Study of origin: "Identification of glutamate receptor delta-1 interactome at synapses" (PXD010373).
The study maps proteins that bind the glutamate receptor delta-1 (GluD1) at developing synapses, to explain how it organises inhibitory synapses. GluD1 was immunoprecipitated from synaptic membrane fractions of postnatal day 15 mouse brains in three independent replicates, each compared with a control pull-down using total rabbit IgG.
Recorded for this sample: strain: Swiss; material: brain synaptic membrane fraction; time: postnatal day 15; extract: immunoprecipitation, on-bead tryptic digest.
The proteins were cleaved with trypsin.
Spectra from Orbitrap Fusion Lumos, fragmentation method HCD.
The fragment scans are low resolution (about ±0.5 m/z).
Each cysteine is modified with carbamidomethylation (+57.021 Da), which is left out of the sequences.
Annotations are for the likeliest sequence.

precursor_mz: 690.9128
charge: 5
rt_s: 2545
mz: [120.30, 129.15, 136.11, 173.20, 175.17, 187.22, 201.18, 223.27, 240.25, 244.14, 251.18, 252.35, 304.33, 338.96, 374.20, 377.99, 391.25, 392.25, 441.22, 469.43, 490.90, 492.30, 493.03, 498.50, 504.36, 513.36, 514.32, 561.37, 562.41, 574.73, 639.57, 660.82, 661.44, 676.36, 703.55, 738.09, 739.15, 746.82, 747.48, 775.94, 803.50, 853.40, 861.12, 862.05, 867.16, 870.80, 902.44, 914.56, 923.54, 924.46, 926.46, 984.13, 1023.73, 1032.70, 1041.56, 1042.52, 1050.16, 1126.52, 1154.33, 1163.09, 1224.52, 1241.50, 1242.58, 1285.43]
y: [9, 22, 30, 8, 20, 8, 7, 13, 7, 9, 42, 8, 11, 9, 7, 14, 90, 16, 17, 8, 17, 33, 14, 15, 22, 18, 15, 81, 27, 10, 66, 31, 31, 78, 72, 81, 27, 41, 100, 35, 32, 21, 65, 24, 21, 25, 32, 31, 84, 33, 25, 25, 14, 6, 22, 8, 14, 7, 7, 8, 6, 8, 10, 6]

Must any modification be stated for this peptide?
No, nothing to report.

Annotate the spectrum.
175.17 y1 +R, 304.33 y2 +E, 391.25 y3 +S, 504.36 y4 +L, 561.37 y5 +G, 676.36 y6 +D, 338.96 y6(2+), 747.48 y7 +A, 1126.52 y10 +YSE, 1241.50 y11 +D, 923.54 y16(2+), 1023.73 y18(2+) +SL, 251.18 b2 +HL, 490.90 b8(2+), 639.57 b11(2+) +PAE, 703.55 b12(2+) +Q, 746.82 b13(2+) +S, 803.50 b14(2+) +L, 861.12 b15(2+) +D, 926.46 b16(2+) +M, 984.13 b17(2+) +D, 1041.56 b18(2+) +D, 1163.09 b20(2+) +KD, 775.94 b20(3+), 902.44 b23(3+) +YSE, 1050.16 b28(3+), 1224.52 y11-NH3, 1032.70 b18-H2O(2+), 223.27 a2, 574.73 b10(2+) or b15(3+), 136.11 imm Y, 392.25 y3+i, 562.41 y5+i

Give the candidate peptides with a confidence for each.
HLTQQDTRPAEQSLDMDDKDYSEADGLSER
Reliability: 99%
Runners-up: none in contention

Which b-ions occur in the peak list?
b2, b8, b11, b12, b13, b14, b15, b16, b17, b18, b20, b23 and b28.

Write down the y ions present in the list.
y1, y2, y3, y4, y5, y6, y7, y10, y11, y16 and y18.

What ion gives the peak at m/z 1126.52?
m/z 1126.52 is identified as y10, representing the last 10 residues (YSEADGLSER), charge 1+.